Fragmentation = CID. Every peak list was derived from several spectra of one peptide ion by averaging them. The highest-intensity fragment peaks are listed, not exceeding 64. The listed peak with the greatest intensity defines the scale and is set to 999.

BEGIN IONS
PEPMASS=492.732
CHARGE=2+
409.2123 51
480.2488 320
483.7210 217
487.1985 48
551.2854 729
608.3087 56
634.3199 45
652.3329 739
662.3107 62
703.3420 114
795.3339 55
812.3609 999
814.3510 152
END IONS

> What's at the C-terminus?
Arginine, i.e. R.

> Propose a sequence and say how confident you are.
ATC(cam)TAAAYR
Match probability: 99%

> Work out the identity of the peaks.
[(409.2123, "y3+"), (480.2488, "y4+"), (483.7210, "precursor-H2O++"), (551.2854, "y5+"), (634.3199, "y6-H2O+"), (652.3329, "y6+"), (795.3339, "y7-NH3+"), (812.3609, "y7+")]

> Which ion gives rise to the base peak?
Peak at m/z 812.3609, assigned y7+: the last 7 residues (CTAAAYR), charge 1+.

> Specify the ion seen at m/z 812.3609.
The peak at m/z 812.3609 belongs to y7+, i.e. the last 7 residues (CTAAAYR), charge 1+.

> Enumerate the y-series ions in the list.
y3, y4, y5, y6 and y7.